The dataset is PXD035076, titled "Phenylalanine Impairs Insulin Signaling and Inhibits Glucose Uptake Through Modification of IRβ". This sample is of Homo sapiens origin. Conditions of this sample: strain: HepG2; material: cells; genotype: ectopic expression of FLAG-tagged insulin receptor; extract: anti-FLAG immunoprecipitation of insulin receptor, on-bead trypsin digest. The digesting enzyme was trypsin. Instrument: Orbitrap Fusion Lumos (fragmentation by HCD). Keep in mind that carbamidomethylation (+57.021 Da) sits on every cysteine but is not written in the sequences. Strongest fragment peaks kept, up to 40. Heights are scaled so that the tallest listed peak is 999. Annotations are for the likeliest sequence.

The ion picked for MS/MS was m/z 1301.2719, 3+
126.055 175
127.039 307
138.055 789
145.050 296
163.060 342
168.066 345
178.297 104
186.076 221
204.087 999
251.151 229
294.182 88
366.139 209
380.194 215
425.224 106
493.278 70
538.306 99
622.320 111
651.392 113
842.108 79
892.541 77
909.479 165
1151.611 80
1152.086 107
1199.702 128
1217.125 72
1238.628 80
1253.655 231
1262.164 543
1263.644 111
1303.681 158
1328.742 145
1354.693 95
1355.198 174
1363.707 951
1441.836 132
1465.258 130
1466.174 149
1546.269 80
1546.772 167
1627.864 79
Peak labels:
294.182,y(2) +FK
425.224,y(3) +M
538.306,y(4) +L
651.392,y(5) +L
892.541,y(7) +QI
1199.702,y(10) +GHL
1328.742,y(11) +E
1441.836,y(12) +I
251.151,b(2) +LH
380.194,b(3) +E
493.278,b(4) +L
622.320,b(5) +E
138.055,oxonium HexNAc fragment
168.066,oxonium HexNAc-2H2O
186.076,oxonium HexNAc-H2O
204.087,oxonium HexNAc
366.139,oxonium HexHexNAc
1262.164,Y0 2+
1363.707,Y1 2+
1546.269,Y3 2+
1546.772,Y3 2+ isotope
Proposed peptide: LHELEN[+1378.4757]CSVIEGHLQILLMFK
Est. probability: 90%
Chemical formula: C165H269N31O72S2
Calculated mass: 3900.7782 Da
Precursor error: +4.0 ppm
Explained intensity: 66%
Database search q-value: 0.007
Species: Homo sapiens
Observed mass: 3900.794 Da
Stretches of unproven order: L1-H2, N6-V9, G12-L14, Q15-I16, F20-K21